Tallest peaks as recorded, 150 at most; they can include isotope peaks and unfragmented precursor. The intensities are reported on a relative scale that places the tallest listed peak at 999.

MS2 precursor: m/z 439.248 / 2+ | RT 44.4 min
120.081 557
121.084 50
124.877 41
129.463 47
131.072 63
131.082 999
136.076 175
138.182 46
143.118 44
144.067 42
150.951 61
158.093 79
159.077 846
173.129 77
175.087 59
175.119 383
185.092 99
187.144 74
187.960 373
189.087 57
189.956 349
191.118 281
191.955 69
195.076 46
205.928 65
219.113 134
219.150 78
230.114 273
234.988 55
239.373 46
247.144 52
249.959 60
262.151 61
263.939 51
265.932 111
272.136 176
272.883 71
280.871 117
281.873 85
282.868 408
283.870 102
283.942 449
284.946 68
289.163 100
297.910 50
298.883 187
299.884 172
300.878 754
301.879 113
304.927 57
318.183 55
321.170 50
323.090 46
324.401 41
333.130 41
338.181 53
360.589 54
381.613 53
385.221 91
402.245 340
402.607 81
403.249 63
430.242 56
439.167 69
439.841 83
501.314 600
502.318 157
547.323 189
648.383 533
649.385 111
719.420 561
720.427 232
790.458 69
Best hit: SAAFVLNR
Probability correct: 99%
Also possible: none
PTMs: none; Calculated monoisotopic mass: 876.4818 Da; Precursor neutral mass: 876.481 Da; Order not shown by the fragments: none
Identified fragments: 120.081 = immonium F | 121.084 = immonium F isotope | 131.082 = a(2) | 158.093 = y(1)-NH3 | 159.077 = b(2) | 175.119 = y(1) | 191.118 = int AF-CO | 219.113 = int AF | 219.150 = int FV-CO | 230.114 = b(3) | 247.144 = int FV | 272.136 = y(2)-NH3 | 289.163 = y(2) | 318.183 = int AFV | 385.221 = y(3)-NH3 | 402.245 = y(3) | 403.249 = y(3) isotope | 430.242 = precursor-H2O 2+ | 501.314 = y(4) | 502.318 = y(4) isotope | 648.383 = y(5) | 649.385 = y(5) isotope | 719.420 = y(6) | 720.427 = y(6) isotope | 790.458 = y(7)

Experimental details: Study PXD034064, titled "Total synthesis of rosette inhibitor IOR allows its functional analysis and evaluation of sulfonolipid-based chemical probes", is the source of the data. Peptides were produced with trypsin as the protease.